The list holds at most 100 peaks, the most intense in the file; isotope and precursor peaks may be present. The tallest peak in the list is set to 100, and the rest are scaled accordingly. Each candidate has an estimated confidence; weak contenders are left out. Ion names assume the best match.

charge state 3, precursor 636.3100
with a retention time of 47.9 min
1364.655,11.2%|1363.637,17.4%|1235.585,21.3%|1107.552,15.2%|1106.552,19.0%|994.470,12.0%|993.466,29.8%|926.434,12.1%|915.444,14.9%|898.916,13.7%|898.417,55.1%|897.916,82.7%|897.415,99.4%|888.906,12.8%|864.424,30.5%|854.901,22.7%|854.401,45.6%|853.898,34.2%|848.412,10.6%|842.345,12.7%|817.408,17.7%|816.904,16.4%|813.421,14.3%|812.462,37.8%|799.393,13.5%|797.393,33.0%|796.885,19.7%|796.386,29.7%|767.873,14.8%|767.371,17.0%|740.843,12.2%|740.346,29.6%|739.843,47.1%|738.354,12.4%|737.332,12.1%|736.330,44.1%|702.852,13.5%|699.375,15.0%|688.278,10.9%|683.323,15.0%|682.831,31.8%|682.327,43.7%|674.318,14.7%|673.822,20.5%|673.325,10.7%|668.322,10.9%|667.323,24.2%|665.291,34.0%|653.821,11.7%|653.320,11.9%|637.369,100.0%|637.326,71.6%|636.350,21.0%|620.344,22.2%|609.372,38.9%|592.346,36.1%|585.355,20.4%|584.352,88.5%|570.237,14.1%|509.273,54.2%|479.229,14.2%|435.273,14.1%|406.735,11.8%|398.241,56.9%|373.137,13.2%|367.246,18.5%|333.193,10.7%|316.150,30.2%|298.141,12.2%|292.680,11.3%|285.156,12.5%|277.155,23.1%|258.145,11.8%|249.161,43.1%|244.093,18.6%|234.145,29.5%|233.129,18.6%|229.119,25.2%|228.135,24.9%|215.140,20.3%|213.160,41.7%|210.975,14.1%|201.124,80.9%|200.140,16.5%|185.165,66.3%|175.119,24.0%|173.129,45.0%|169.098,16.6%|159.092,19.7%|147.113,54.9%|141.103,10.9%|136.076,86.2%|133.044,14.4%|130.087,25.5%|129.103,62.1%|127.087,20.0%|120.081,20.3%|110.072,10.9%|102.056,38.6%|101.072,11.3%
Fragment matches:
- 897.415: y16(2+)
- 897.916: y16(2+) 13C
- 201.124: b2
- 129.103: y1-H2O
- 898.417: y16(2+) 13C2
- 147.113: y1
- 739.843: y13(2+)
- 854.401: y15(2+) 13C
- 173.129: a2
- 736.330: y7
- 682.327: y12(2+)
- 102.056: Imm-E
- 853.898: y15(2+)
- 665.291: y6
- 797.393: y14(2+) 13C2
- 682.831: y12(2+) 13C
- 864.424: y8
- 316.150: b3
- 993.466: y9
- 796.386: y14(2+)
- 740.346: y13(2+) 13C
- 234.145: y2
- 130.087: y1-NH3
- 854.901: y15(2+) 13C2
- 1235.585: y11
- 673.822: y12-NH3(2+)
- 796.885: y14(2+) 13C
- 1106.552: y10
- 1107.552: y10 13C
- 674.318: y12-NH3(2+) 13C
- 479.229: y4
- 898.916: y16(2+) 13C3
- 373.137: DQE internal
- 888.906: y16-NH3(2+)
- 298.141: b3-H2O
- 740.843: y13(2+) 13C2
- 737.332: y7 13C
- 994.470: y9 13C
- 101.072: Imm-Q
- 673.325: y12-H2O(2+)
Best hit: ISDIDQELEKAGENMSK - near certain, 99%
Modifications: none | Formula: C78H131N21O32S | Monoisotopic mass: 1905.8990 Da | Matched intensity: 47% | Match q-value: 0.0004 | Protein: Tropomyosin-2-like (LOC116287308, A0A6P8H2K8) | Neutral mass: 1905.908 Da

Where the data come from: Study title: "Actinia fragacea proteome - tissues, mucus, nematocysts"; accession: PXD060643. Sample organism: Actinia fragacea. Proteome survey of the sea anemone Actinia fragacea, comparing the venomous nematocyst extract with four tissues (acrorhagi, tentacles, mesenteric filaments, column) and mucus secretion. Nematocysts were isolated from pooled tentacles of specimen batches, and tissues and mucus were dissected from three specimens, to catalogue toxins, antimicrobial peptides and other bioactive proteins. Sample conditions: extract: SDT buffer protein extract, trypsin digest. The protein sample was treated with trypsin for digestion. Instrument and fragmentation method: Q Exactive HF, HCD.